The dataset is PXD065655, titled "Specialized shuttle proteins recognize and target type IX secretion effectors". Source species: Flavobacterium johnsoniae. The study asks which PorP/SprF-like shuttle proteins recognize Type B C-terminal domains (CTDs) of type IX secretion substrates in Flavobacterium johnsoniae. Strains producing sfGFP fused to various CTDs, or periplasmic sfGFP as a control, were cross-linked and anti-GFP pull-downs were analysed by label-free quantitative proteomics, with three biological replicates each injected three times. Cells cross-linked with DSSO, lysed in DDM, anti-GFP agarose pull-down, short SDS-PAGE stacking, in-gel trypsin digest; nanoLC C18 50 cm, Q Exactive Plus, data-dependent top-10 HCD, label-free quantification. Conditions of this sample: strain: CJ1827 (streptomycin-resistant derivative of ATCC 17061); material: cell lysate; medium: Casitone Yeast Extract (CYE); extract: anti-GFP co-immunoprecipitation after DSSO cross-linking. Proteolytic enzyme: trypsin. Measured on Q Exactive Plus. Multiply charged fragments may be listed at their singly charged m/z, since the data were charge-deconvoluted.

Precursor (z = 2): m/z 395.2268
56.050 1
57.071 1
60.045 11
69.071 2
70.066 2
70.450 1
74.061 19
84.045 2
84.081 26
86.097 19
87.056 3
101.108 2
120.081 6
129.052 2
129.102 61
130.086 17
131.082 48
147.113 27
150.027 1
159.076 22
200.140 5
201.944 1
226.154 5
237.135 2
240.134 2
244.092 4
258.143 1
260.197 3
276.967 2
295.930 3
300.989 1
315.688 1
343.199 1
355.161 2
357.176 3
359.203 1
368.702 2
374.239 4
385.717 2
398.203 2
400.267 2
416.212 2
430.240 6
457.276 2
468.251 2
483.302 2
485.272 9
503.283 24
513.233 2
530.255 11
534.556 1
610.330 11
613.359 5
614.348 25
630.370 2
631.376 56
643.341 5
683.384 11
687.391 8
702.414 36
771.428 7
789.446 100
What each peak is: 147.11 (y1) | 260.20 (y2) | 374.24 (y3) | 503.28 (y4) | 631.38 (y5) | 702.41 (y6) | 159.08 (b2) | 416.21 (b4) | 530.26 (b5) | 643.34 (b6) | 129.10 (y1-H2O) | 130.09 (y1-NH3) | 485.27 (y4-H2O) | 614.35 (y5-NH3) | 343.20 (y6-NH3²⁺) | 398.20 (b4-H2O) | 513.23 (b5-NH3) | 60.05 (a1) | 131.08 (a2) | 789.45 (precursor) | 200.14 (internal-AK) | 240.13 (internal-KE-H2O) | 244.09 (internal-EN) | 258.14 (internal-KE) | 357.18 (internal-ENI) | 84.05 (imm(E-H2O)) | 84.08 (imm(K-NH3)) | 86.10 (imm(L/I)) | 87.06 (imm(N)) | 101.11 (imm(K))
Rank 1: SAKENIK
Chance of being right: 0.99
Runners-up: nothing close
Elemental formula: C33H60N10O12
Calculated monoisotopic mass: 788.4392 Da
Matched intensity: 82%
Bonds covered: 6 of 6
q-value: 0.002
Stretches of unproven order: none